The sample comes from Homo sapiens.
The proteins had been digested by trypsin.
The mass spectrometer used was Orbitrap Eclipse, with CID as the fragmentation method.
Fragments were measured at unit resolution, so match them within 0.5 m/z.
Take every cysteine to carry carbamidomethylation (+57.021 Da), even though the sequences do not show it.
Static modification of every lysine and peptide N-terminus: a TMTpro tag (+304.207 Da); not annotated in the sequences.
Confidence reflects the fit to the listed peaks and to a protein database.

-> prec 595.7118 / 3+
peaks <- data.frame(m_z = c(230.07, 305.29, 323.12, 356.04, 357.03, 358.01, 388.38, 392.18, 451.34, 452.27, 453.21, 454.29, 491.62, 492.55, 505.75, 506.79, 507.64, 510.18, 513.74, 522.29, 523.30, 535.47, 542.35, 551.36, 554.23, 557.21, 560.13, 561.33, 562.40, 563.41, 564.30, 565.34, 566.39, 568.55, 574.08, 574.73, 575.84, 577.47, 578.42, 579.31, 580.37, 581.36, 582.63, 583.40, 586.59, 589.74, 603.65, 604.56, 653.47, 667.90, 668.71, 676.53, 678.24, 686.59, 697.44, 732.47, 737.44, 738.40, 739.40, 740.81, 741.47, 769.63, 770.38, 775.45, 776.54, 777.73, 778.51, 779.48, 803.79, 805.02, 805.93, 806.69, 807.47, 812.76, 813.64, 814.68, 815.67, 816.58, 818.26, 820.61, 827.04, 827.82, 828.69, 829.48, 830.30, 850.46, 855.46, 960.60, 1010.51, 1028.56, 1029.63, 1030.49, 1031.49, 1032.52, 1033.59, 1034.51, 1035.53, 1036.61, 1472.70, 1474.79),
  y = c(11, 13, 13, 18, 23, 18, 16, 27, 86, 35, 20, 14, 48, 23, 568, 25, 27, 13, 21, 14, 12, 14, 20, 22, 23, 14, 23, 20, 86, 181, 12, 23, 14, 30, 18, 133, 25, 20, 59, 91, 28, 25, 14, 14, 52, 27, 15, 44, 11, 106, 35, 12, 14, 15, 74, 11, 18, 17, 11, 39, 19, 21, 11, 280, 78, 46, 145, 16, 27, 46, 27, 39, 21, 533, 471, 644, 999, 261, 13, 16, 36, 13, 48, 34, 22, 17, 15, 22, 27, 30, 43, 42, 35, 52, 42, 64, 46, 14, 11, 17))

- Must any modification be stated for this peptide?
  The answer is no.

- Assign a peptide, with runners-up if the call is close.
  #1 SWKPVQK - confident

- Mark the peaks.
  [(392.18, "b1"), (451.34, "y1"), (452.27, "y1 isotope"), (505.75, "b3^2+"), (562.40, "y2-NH3"), (578.42, "b2"), (579.31, "y2"), (580.37, "y2 isotope"), (667.90, "b6^2+"), (697.44, "y6^2+"), (775.45, "y4"), (776.54, "y4 isotope"), (1010.51, "b3")]

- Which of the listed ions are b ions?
  b1, b2, b3 and b6.